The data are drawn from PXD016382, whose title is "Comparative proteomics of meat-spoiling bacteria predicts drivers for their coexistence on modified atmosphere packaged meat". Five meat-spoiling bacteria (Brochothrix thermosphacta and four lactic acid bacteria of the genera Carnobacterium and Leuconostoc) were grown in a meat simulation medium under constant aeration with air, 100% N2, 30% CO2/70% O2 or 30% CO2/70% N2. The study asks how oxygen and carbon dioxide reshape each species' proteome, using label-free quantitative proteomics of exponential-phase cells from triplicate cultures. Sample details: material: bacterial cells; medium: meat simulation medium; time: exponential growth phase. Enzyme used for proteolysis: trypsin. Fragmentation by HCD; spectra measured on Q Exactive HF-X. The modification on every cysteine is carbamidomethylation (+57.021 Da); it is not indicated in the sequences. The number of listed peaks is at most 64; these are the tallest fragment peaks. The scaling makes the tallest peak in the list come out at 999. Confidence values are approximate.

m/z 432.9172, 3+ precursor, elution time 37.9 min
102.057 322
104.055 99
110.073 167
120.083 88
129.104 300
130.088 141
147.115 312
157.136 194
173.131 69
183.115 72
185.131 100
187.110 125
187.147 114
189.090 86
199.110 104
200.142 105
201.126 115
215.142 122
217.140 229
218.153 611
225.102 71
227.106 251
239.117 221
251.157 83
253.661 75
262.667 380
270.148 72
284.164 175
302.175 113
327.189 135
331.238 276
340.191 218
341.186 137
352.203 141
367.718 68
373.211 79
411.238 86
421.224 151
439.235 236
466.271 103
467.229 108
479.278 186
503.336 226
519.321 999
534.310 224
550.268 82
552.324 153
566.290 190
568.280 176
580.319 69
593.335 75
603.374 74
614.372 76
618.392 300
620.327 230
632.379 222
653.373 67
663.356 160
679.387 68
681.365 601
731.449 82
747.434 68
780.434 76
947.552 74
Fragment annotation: {"y1 +K": 147.115, "y4 +TVR": 503.336, "y5 +E": 632.379, "y6 +V": 731.449, "y8^2+ +PE": 479.278, "b2 +PE": 227.106, "b3 +L": 340.191, "b5 +PE": 566.290, "y1-H2O": 129.104, "y1-NH3": 130.088, "y5-H2O": 614.372, "a2": 199.110, "immonium E": 102.057}
Best hit: PELPEVETVRK (99%)
Mass error: +16.4 ppm
Intensity explained: 24%
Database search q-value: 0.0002
Precursor neutral mass: 1295.730 Da
Probably mixed in: LTHSIEVSTIAK, charge 3, m/z 433.59; its peaks: b2 215.142, y2 218.153, y3 331.238, b3 352.203, b4 439.235, y5 519.321, b5 552.324, y6 618.392, b6 681.365, y7 747.434, b7 780.434, y9 947.552